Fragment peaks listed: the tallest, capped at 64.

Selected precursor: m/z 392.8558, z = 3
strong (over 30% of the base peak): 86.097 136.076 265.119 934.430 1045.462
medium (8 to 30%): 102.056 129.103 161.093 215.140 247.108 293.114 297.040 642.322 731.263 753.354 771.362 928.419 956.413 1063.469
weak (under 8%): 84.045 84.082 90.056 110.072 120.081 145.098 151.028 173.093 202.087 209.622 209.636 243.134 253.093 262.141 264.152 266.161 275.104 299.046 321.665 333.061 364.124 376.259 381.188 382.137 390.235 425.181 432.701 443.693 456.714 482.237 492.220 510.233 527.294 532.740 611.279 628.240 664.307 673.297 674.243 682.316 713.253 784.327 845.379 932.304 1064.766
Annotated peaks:
84.05: E-H2O immonium
84.08: K-NH3 immonium
86.10: L/I immonium
90.06: y(1)
102.06: E immonium
110.07: H immonium
136.08: Y immonium
145.10: internal TA-CO
161.09: y(2)
173.09: internal TA
215.14: a(2)
243.13: b(2)
253.09: internal DH
262.14: y(3)
264.15: y(5)++
265.12: internal EY-CO
266.16: internal HK
275.10: internal EY-H2O
293.11: internal EY
321.67: y(6)++
364.12: internal EDH-H2O
381.19: internal DHK
382.14: internal EDH
390.24: y(4)
482.24: internal DHKT
510.23: internal EDHK
527.29: y(5)
642.32: y(6)
753.35: y(7)-H2O
771.36: y(7)
934.43: y(8)
1045.46: y(9)-H2O
1063.47: y(9)
Putative IDs: {"LEYEDHKTAA": "firm"}
Chemical formula: C51H77N13O19; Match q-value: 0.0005; Taxon: Homo sapiens; Observed mass: 1175.546 Da; Order not fixed by the main ion series: none

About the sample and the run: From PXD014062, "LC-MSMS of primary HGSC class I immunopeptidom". The analysed material came from Homo sapiens. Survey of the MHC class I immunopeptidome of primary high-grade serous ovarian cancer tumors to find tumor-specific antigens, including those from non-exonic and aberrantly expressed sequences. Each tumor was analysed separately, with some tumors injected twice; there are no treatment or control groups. The sample: material: ovarian tumor tissue; clinical group: high-grade serous ovarian carcinoma; extract: MHC class I immunoprecipitated peptides (W6/32). Peptides analyzed as is, no protease digest. MS instrument: Q Exactive HF.